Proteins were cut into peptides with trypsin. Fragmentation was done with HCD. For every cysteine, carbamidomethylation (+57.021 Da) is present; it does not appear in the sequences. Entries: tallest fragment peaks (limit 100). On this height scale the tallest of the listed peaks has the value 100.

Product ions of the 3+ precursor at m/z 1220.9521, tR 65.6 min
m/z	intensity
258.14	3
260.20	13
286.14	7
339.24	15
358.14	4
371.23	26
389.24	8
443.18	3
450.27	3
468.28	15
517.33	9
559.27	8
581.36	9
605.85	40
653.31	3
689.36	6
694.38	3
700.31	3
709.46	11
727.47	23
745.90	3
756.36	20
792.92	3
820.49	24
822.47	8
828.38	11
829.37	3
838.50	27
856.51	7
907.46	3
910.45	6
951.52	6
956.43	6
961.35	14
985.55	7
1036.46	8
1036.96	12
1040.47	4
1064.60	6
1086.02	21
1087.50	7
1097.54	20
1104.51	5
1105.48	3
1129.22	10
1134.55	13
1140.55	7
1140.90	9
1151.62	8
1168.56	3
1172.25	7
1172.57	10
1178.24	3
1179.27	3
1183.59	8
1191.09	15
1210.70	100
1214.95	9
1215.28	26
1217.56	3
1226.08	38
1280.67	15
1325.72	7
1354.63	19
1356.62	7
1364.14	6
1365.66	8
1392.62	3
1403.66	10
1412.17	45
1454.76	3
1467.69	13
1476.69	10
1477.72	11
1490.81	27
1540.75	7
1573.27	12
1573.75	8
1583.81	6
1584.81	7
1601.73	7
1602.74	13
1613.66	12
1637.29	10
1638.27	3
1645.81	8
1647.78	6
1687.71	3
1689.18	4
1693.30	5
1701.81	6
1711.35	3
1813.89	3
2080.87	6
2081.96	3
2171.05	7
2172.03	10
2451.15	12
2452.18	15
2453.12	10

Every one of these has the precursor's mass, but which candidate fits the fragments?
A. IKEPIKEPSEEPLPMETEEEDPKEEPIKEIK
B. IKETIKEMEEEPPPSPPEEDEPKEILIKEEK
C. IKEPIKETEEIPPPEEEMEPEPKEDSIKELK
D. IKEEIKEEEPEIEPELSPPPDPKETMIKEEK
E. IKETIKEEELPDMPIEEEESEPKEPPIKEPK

Option A. Matched b and y ions stand at 34 for A, 2 for B, 12 for C, 3 for D and 2 for E.

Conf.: 99%
Labelled peaks: 1210.70 [y10], 1412.17 [y24++], 605.85 [y10++], 1226.08 [b21++], 1490.81 [b13], 838.50 [b7], 371.23 [b3], 1215.28 [precursor-NH3+++], 820.49 [b7-H2O], 727.47 [y6], 1086.02 [y18++], 1097.54 [y28+++], 1354.63 [y23-H2O++], 468.28 [b4], 339.24 [int PIK], 1280.67 [b11], 1191.09 [y20++], 260.20 [y2], 1467.69 [b25++], 2451.15 [b21], 709.46 [b6], 1637.29 [y28-NH3++], 1476.69 [y25++], 2172.03 [y18 13C], 1403.66 [y24-NH3++], 1214.95 [precursor-H2O+++], 581.36 [b5], 517.33 [y4], 1645.81 [y28++], 1151.62 [b10], 389.24 [y3], 1140.55 [y29+++], 1540.75 [y26++], 1325.72 [y11], 856.51 [y7], 1584.81 [y13 13C], 985.55 [y8], 2171.05 [y18], 689.36 [b12++], 1701.81 [y29-NH3++], 1583.81 [y13], 358.14 [int PME], 1813.89 [y15], 907.46 [y15++], 450.27 [b4-H2O], 745.90 [b13++], 694.38 [int PKEEPI], 1217.56 [b21-NH3++], 1168.56 [b20++], 653.31 [int PSEEPL], 258.14 [int KE], 443.18 [int EPSE], 1454.76 [y12]